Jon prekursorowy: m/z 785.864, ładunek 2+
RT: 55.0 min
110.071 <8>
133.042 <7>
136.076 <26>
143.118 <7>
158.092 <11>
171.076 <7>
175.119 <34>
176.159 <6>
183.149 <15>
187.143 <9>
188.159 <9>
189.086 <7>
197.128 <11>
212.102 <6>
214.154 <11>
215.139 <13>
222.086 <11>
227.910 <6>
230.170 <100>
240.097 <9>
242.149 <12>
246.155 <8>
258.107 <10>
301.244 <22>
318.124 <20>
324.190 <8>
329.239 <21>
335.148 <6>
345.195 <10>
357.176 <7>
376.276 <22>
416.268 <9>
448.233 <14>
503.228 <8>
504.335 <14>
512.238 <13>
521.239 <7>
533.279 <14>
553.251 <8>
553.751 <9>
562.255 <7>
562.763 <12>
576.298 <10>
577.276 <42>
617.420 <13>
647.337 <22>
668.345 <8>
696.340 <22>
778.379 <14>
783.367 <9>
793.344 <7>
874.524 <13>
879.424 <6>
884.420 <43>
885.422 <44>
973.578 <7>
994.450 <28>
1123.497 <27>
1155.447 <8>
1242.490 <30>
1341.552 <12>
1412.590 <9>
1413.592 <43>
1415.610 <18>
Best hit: (+229.16)-VSC(+57.02)AMTDEIC(+57.02)R, probability 0.99
Modified residues: a TMT 6/10/11-plex tag on the N-terminus, carbamidomethylation on C3 and carbamidomethylation on C10
Molecular formula: C59[13C]4H108N17[15N]O22S3
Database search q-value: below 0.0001
Source protein: Mitofusin-1 (MFN1, Q8IWA4)
Residues: 409-419
Residues the ladder does not order: none
Fragment ions:
- 133.042: imm(C(cam))
- 158.092: y1-NH3
- 175.119: y1
- 230.170: whole tag
- 301.244: a1
- 318.124: y2-NH3
- 329.239: b1
- 335.148: y2
- 416.268: b2
- 448.233: y3
- 576.298: b3
- 577.276: y4
- 647.337: b4
- 778.379: b5
- 793.344: y6
- 879.424: b6
- 994.450: b7
- 1123.497: b8
- 1155.447: y9
- 1242.490: y10

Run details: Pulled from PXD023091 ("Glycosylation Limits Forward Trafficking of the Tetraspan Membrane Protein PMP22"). Sampled organism(s): Homo sapiens. Sample details: strain: HEK293; material: cell lysate; treatment: anti-myc co-immunoprecipitation (PMP22 bait); extract: anti-myc immunoprecipitate; method: TMT 6-plex, MudPIT LC-MS/MS. Cleaved with trypsin. Fragmentation = HCD.